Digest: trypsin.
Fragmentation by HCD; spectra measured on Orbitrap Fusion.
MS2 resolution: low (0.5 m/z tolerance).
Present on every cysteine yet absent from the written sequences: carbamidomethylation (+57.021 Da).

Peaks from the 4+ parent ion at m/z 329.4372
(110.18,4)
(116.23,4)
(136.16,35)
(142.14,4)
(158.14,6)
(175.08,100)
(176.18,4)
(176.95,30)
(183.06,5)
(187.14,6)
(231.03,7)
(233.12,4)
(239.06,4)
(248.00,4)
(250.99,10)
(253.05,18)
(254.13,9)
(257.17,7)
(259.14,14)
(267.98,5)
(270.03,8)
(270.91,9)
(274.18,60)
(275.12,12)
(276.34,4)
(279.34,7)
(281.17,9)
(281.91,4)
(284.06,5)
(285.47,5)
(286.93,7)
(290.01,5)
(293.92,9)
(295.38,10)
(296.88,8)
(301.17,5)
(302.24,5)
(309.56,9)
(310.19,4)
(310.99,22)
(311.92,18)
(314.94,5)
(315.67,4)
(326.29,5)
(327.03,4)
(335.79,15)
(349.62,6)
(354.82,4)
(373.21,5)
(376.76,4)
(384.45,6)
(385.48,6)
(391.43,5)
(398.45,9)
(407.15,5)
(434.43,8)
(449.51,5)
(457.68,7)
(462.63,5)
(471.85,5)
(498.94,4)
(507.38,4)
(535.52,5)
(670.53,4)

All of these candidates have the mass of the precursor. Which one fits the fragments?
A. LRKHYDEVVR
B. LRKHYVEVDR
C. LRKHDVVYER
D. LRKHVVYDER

A, i.e. LRKHYDEVVR. The matched b and y ions number 14 for A, 10 for B, 7 for C and 6 for D.

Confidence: 0.99
What each peak is: imm(H) (110.18), imm(Y) (136.16), y1 (175.08), b2-17 (253.05), b2 (270.03), y2 (274.18), y5(2+) (309.56), y3 (373.21), b3 or b6-18(2+) (398.45)